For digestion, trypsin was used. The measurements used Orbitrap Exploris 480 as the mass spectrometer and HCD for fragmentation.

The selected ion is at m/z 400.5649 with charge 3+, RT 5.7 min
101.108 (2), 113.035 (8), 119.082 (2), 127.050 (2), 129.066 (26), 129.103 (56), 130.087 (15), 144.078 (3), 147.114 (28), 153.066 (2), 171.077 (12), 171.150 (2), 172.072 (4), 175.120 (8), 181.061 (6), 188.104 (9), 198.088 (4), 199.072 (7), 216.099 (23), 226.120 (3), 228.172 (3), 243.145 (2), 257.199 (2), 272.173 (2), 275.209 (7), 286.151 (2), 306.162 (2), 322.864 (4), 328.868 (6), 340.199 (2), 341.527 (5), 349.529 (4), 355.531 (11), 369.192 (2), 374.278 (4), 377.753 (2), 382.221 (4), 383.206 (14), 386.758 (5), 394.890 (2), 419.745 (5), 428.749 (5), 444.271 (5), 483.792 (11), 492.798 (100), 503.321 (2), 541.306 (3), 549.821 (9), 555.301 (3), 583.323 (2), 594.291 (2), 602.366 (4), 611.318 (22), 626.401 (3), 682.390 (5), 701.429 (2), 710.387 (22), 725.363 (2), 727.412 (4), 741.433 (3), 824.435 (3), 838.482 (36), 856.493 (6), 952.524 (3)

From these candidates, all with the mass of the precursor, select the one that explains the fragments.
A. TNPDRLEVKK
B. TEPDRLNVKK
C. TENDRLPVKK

Option A: TNPDRLEVKK.

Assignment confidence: almost certain
Peak labels: 101.108 [imm(K)], 129.103 [y1-H2O], 130.087 [y1-NH3], 147.114 [y1], 188.104 [a2], 198.088 [b2-H2O], 199.072 [b2-NH3], 216.099 [b2], 228.172 [int(VK)], 257.199 [y2-H2O], 275.209 [y2], 328.868 [y8 3+], 369.192 [int(PDR)], 374.278 [y3], 377.753 [y6-H2O 2+], 386.758 [y6 2+], 394.890 [p-NH3 3+], 444.271 [y7 2+], 483.792 [y8-H2O 2+], 492.798 [y8 2+], 503.321 [y4], 541.306 [y9-NH3 2+], 549.821 [y9 2+], 611.318 [int(PDRLE)], 710.387 [int(PDRLEV)]